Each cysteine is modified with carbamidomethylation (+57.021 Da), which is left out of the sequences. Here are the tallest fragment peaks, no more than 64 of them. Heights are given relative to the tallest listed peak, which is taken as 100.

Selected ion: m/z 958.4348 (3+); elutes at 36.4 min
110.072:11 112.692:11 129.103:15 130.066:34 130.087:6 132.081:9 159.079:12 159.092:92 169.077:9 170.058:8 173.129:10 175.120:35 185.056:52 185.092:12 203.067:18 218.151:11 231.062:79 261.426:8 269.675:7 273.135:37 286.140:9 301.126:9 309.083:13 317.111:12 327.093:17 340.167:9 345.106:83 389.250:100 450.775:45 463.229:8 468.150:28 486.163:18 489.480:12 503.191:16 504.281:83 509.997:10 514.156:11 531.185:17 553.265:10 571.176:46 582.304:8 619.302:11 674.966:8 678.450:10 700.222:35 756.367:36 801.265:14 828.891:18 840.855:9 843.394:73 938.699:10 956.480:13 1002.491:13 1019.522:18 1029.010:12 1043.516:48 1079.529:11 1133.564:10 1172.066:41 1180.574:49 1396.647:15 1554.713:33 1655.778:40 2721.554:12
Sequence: DDNWGETTTVVTGTSEHSISHDDLTR (0.99)
Elemental formula: C118H181N35O49 | Calculated mass: 2872.2747 Da | Precursor mass error: +2.7 ppm | From protein: Vang-like protein 2 (VANGL2, Q9ULK5) | Position in protein: 65-90 | Observed mass: 2872.283 Da
Matched peaks: 110.072 -> H immonium | 159.092 -> W immonium | 175.120 -> y1 | 203.067 -> a2 | 231.062 -> b2 | 317.111 -> a3 | 327.093 -> b3-H2O | 345.106 -> b3 | 389.250 -> y3 | 503.191 -> a4 | 504.281 -> y4 | 514.156 -> b4-NH3 | 531.185 -> b4 | 571.176 -> b5-NH3 | 619.302 -> y5 | 700.222 -> b6-NH3 | 756.367 -> y6 | 801.265 -> b7-NH3 | 843.394 -> y7 | 956.480 -> y8 | 1043.516 -> y9 | 1172.066 -> y22++ | 1180.574 -> y10 | 1396.647 -> y12 | 1554.713 -> y14 | 1655.778 -> y15

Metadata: Organism: Homo sapiens. The sample was digested using trypsin. Fragmentation | HCD.